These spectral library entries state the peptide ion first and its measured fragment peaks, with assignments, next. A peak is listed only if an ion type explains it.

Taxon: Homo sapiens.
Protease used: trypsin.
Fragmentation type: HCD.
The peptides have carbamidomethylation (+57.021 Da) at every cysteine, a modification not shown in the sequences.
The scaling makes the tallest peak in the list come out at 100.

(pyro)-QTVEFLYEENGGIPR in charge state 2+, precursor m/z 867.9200
120.082 <8%> <imm F> / 136.077 <32%> <imm Y> / 175.120 <17%> <y1> / 201.125 <5%> <TV internal> / 229.119 <30%> <VE internal> / 265.120 <19%> <YE-CO internal> / 272.174 <94%> <y2> / 284.163 <4%> <a3> / 293.116 <17%> <YE internal> / 294.147 <28%> <b3-H2O>
312.158 <32%> <b3> / 376.192 <4%> <VEF internal> / 385.256 <5%> <y3> / 413.206 <6%> <a4> / 441.201 <100%> <b4> / 499.302 <16%> <y5> / 560.276 <7%> <a5> / 570.258 <6%> <b5-H2O> / 588.271 <62%> <b5> / 613.347 <17%> <y6>
701.358 <27%> <b6> / 742.393 <26%> <y7> / 854.402 <5%> <y8-NH3> / 871.432 <61%> <y8> / 1017.481 <6%> <y9-NH3> / 1034.500 <97%> <y9> / 1147.585 <42%> <y10> / 1294.648 <15%> <y11>
Confidence: 90%

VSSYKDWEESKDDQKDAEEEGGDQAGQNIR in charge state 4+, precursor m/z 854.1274
136.075 <9%> <imm Y> / 159.111 <16%> <a2> / 169.096 <5%> <b2-H2O> / 175.117 <24%> <y1> / 187.070 <6%> <DA internal> / 187.106 <17%> <b2> / 230.075 <8%> <GGD internal> / 244.091 <10%> <DQ internal> / 244.127 <5%> <KD internal> / 256.126 <12%> <b3-H2O>
259.091 <7%> <EE internal> / 288.201 <7%> <y2> / 292.163 <6%> <YK internal> / 402.242 <19%> <y3> / 419.189 <7%> <b4-H2O> / 433.705 <7%> <b7++> / 530.300 <13%> <y4> / 559.249 <5%> <KDWE internal> / 570.293 <9%> <y5-NH3> / 587.321 <100%> <y5>
641.333 <5%> <y6-NH3> / 658.358 <90%> <y6> / 662.308 <6%> <b6-H2O> / 680.321 <18%> <b6> / 769.389 <24%> <y7-NH3> / 785.339 <9%> <b13++> / 786.414 <32%> <y7> / 866.403 <7%> <b7> / 901.442 <19%> <y8> / 919.382 <6%> <b24+++>
941.438 <6%> <y9-NH3> / 942.443 <6%> <y9-NH3 iso1> / 958.463 <21%> <y9> / 995.438 <10%> <b8> / 998.464 <7%> <y10-NH3> / 1015.482 <45%> <y10> / 1106.481 <6%> <b9-H2O> / 1124.490 <7%> <b9> / 1135.494 <6%> <b19++> / 1144.525 <17%> <y11>
1273.567 <14%> <y12> / 1314.552 <6%> <b23++>
Confidence: 99%